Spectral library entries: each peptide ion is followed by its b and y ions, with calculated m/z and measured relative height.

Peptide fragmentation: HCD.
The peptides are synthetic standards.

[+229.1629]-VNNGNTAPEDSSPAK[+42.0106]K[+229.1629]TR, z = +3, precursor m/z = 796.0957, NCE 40
175.119, 0.250 <y1>; 276.167, 0.110 <y2>; 329.239, 0.410 <b1>; 402.269, 0.050 <y4^2>; 443.282, 0.330 <b2>; 486.314, 0.420 <y6^2>; 529.830, 0.140 <y7^2>; 557.324, 0.250 <b3>
573.346, 1.000 <y8^2>; 614.346, 0.420 <b4>; 630.859, 0.230 <y9^2>; 633.424, 0.060 <y3>; 728.389, 0.650 <b5>; 743.907, 0.630 <y11^2>; 779.425, 0.170 <y12^2>; 829.437, 0.520 <b6>
829.949, 0.060 <y13^2>; 874.567, 0.050 <y5>; 900.474, 0.660 <b7>; 971.620, 0.420 <y6>; 1029.524, 0.060 <y17^2>; 1058.652, 0.140 <y7>; 1106.584, 0.140 <b17^2>; 1145.684, 0.320 <y8>
1241.596, 0.120 <b10>; 1260.711, 0.120 <y9>; 1389.754, 0.080 <y10>; 1486.806, 0.410 <y11>; 1557.843, 0.050 <y12>

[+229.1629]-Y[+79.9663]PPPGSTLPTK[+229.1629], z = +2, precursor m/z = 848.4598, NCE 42
376.276, 0.290 <y1>; 473.200, 0.720 <b1>; 477.323, 0.070 <y2>; 515.311, 0.040 <y8^2>; 563.837, 0.310 <y9^2>; 570.253, 0.170 <b2>; 574.376, 1.000 <y3>; 612.363, 0.030 <y10^2>
667.305, 0.010 <b3>; 687.460, 0.150 <y4>; 788.508, 0.040 <y5>; 821.380, 0.010 <b5>; 875.540, 0.040 <y6>; 932.561, 0.050 <y7>; 1029.614, 0.190 <y8>; 1126.667, 0.140 <y9>
1223.720, 0.090 <y10>

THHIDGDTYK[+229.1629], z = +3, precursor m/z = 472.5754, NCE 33
239.114, 0.120 <b2>; 270.173, 0.080 <y2^2>; 302.646, 0.090 <b5^2>; 320.697, 0.020 <y3^2>; 331.156, 0.050 <b6^2>; 376.173, 0.200 <b3>; 376.276, 1.000 <y1>; 388.670, 0.200 <b7^2>
439.194, 0.060 <b8^2>; 489.257, 0.060 <b4>; 539.339, 0.550 <y2>; 589.306, 0.010 <y8^2>; 604.284, 0.050 <b5>; 640.387, 0.090 <y3>; 661.305, 0.030 <b6>; 755.414, 0.010 <y4>
776.332, 0.120 <b7>; 812.435, 0.020 <y5>; 877.380, 0.050 <b8>

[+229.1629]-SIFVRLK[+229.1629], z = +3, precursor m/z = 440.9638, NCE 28
245.184, 0.110 <y2^2>; 317.202, 0.050 <b1>; 323.234, 0.040 <y3^2>; 372.768, 0.080 <y4^2>; 376.276, 0.920 <y1>; 416.766, 1.000 <b5^2>; 430.286, 0.340 <b2>; 446.303, 0.050 <y5^2>
473.308, 0.220 <b6^2>; 489.360, 0.700 <y2>; 502.845, 0.110 <y6^2>; 577.355, 0.580 <b3>; 676.423, 0.100 <b4>

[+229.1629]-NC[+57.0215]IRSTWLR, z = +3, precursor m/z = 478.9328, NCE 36
175.119, 1.000 <y1>; 288.203, 0.120 <y2>; 344.213, 0.210 <b1>; 387.218, 0.150 <b4^2>; 409.735, 0.050 <y6^2>; 430.734, 0.040 <b5^2>; 466.277, 0.070 <y7^2>; 474.282, 0.210 <y3>
481.258, 0.280 <b6^2>; 504.244, 0.540 <b2>; 546.293, 0.120 <y8^2>; 574.298, 0.480 <b7^2>; 575.330, 0.200 <y4>; 617.328, 0.350 <b3>; 630.840, 0.260 <b8^2>; 662.362, 0.530 <y5>
961.509, 0.070 <b6>; 1147.588, 0.040 <b7>

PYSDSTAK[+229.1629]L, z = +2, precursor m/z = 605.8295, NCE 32
132.102, 0.030 <y1>; 261.123, 0.480 <b2>; 348.155, 0.190 <b3>; 463.182, 0.210 <b4>; 489.360, 0.230 <y2>; 540.282, 0.200 <b8^2>; 560.397, 0.370 <y3>; 661.445, 0.260 <y4>
748.477, 0.360 <y5>; 863.504, 0.270 <y6>; 950.536, 1.000 <y7>; 1113.599, 0.300 <y8>